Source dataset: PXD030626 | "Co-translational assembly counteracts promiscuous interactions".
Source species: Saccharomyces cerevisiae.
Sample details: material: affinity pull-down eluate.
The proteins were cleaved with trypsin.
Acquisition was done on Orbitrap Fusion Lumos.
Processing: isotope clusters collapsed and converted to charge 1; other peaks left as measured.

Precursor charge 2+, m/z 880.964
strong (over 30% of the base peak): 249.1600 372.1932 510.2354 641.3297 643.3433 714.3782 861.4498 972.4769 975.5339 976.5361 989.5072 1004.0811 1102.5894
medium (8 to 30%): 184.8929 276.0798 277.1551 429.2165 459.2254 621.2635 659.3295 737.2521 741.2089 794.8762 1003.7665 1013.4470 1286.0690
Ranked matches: {"(-17.03)-QLFSSLIQFAPNADVK": 0.90}
Modified residues: cyclisation to pyroglutamate on the N-terminus
Molecular formula: C82H125N19O24
Calculated mass: 1759.9145 Da
Backbone bonds with an ion: 7 of 15
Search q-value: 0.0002
Organism: Saccharomyces cerevisiae
Neutral mass: 1759.913 Da
Peak identities:
643.3433  y6
714.3782  y7
861.4498  y8
989.5072  y9
1102.5894  y10
372.1932  b3
459.2254  b4
972.4769  y9-NH3
641.3297  b6-H2O